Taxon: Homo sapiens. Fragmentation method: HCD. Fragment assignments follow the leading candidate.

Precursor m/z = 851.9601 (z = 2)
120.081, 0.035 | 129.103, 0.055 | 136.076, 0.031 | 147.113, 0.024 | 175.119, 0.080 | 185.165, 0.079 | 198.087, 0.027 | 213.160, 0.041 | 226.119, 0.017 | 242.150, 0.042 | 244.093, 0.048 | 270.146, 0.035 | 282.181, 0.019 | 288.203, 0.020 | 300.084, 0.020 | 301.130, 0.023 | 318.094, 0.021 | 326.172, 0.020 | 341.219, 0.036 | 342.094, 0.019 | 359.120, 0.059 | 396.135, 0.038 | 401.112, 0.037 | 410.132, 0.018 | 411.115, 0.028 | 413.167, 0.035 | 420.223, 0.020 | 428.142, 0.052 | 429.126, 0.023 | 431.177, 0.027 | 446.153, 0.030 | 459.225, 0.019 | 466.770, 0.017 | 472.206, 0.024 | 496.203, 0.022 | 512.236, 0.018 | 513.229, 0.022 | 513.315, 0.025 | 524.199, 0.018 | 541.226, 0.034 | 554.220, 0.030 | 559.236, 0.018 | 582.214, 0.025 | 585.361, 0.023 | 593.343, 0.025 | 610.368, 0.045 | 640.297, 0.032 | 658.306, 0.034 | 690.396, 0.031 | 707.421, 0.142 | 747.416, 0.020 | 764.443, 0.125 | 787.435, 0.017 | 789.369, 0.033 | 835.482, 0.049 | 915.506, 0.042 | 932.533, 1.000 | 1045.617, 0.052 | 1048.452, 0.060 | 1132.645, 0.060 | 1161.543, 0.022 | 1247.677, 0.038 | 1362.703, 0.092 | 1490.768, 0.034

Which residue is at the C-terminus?
Residue: arginine (R).

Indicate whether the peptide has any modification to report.
Modifications to report: none.

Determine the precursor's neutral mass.
First m/z − 1.00728, then × 2: 1701.906 Da.

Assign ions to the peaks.
175.119 y1 +R, 288.203 y2 +I, 513.315 y4 +PQ, 610.368 y5 +P, 707.421 y6 +P, 764.443 y7 +G, 835.482 y8 +A, 932.533 y9 +P, 466.770 y9++, 1045.617 y10 +L, 1132.645 y11 +S, 1247.677 y12 +D, 1362.703 y13 +D, 1490.768 y14 +Q, 213.160 b2 +VI, 341.219 b3 +Q, 658.306 b6 +DDS, 593.343 y5-NH3, 690.396 y6-NH3, 747.416 y7-NH3, 915.506 y9-NH3, 640.297 b6-H2O, 185.165 a2, 226.119 internal PQ, 242.150 internal IQ, 244.093 internal QD, 282.181 internal LPA, 300.084 internal DDS-H2O, 318.094 internal DDS, 359.120 internal QDD, 420.223 internal PPPQ, 431.177 internal DDSL, 446.153 internal QDDS, 472.206 internal IQDD

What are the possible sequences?
VIQDDSLPAGPPPQIR (confident, 99%)

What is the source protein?
SUZ RNA-binding domain-containing (SZRD1, Q7Z422), residues 46 to 61.